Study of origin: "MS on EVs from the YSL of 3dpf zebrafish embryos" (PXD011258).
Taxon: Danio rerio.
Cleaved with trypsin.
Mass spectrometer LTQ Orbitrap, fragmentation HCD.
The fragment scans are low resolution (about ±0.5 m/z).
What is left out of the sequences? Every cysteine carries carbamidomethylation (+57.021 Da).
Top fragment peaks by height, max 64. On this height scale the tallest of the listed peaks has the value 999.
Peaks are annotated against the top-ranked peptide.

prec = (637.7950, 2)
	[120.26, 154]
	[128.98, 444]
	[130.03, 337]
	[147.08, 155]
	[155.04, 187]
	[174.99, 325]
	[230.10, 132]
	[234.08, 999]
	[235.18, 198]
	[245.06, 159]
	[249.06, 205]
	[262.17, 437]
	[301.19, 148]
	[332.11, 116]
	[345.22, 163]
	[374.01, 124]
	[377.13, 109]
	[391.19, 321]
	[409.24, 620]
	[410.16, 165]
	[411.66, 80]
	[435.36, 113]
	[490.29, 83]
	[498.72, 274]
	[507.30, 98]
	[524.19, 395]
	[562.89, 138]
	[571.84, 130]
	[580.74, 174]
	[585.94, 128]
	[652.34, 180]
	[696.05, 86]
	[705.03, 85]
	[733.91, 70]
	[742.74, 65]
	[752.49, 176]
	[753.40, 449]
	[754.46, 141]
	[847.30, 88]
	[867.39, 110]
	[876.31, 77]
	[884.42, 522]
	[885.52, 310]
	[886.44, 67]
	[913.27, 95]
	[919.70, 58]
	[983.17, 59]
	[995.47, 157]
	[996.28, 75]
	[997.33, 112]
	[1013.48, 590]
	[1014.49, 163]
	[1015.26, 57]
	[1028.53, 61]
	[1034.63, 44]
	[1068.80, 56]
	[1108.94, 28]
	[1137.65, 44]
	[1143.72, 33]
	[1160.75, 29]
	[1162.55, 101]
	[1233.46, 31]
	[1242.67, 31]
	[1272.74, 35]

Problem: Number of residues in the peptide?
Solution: Its length is 10 residues.

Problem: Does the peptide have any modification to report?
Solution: None to report.

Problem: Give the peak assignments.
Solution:
- a(2), 234.08
- y(3), 409.24
- y(8), 1013.48
- y(7), 884.42
- y(6), 753.40
- y(2) or b(2), 262.17
- y(4), 524.19
- y(1), 174.99
- b(3), 391.19
- y(7) 13C, 885.52
- y(5), 652.34
- y(9)++, 580.74
- y(3) 13C, 410.16
- y(8) 13C, 1014.49
- b(2)-NH3, 245.06
- b(8)-H2O or y(8)-H2O, 995.47
- y(6) 13C, 754.46
- y(9)-H2O++, 571.84
- b(3)-NH3, 374.01
- y(7)-NH3, 867.39
- y(6)++, 377.13
- y(9), 1160.75

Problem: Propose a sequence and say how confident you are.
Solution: NFEMTKDFSR - high, 99%

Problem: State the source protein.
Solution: Collagen alpha-1(VI) chain (col6a1, A0AB32U3A8), residues 868 to 877.

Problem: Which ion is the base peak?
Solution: That's a(2) at m/z 234.08, in other words the first 2 residues (NF), charge 1+, minus CO.

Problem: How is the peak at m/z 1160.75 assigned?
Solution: m/z: 1160.75 | Ion: y(9) | Description: the last 9 residues (FEMTKDFSR), charge 1+